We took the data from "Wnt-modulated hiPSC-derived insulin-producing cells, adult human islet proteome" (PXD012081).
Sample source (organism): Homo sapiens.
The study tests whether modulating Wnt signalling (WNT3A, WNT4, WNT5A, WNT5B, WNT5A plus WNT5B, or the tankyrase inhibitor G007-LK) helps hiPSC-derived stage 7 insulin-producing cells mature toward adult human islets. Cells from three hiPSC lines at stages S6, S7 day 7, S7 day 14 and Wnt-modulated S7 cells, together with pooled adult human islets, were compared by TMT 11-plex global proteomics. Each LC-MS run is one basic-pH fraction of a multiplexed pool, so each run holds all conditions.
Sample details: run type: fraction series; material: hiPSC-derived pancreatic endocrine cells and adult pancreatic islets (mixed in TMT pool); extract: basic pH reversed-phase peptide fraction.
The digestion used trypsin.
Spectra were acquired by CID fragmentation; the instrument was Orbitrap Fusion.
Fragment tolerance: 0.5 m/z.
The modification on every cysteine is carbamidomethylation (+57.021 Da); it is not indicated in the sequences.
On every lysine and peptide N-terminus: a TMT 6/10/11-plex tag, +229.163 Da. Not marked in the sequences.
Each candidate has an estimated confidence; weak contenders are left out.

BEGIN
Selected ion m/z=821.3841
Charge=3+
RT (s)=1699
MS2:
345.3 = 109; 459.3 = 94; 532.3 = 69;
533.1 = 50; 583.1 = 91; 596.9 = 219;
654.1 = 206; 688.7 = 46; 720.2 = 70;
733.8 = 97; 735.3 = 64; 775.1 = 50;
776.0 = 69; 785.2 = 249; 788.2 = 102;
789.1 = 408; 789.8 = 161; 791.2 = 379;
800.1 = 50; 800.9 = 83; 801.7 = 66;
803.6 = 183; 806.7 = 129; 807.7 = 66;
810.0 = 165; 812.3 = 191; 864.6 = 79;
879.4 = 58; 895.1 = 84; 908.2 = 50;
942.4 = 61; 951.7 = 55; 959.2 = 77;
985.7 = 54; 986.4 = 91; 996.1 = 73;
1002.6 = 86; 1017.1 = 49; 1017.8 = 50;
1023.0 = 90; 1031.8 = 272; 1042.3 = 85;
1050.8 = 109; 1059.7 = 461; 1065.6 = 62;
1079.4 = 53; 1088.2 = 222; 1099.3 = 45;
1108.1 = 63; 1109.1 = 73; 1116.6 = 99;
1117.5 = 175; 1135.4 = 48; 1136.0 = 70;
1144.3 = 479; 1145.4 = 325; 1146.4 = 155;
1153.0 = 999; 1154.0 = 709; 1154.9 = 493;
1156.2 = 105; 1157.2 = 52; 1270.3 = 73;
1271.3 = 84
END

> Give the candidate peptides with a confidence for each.
DNSCKENCTCSSCLLR [0.99]

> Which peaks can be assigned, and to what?
735.3 (y6) | 959.2 (y13 2+) | 1002.6 (y14 2+) | 1059.7 (y15 2+) | 345.3 (b1) | 459.3 (b2) | 532.3 (b5 2+) | 596.9 (b6 2+) | 654.1 (b7 2+) | 733.8 (b8 2+) | 864.6 (b10 2+) | 908.2 (b11 2+) | 951.7 (b12 2+) | 1031.8 (b13 2+) | 1088.2 (b14 2+) | 1144.3 (b15 2+) | 942.4 (b12-H2O 2+)

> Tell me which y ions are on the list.
y6, y13, y14 and y15.

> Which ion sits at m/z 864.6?
You are looking at b10 2+ at m/z 864.6, which corresponds to the first 10 residues (DNSCKENCTC), charge 2+.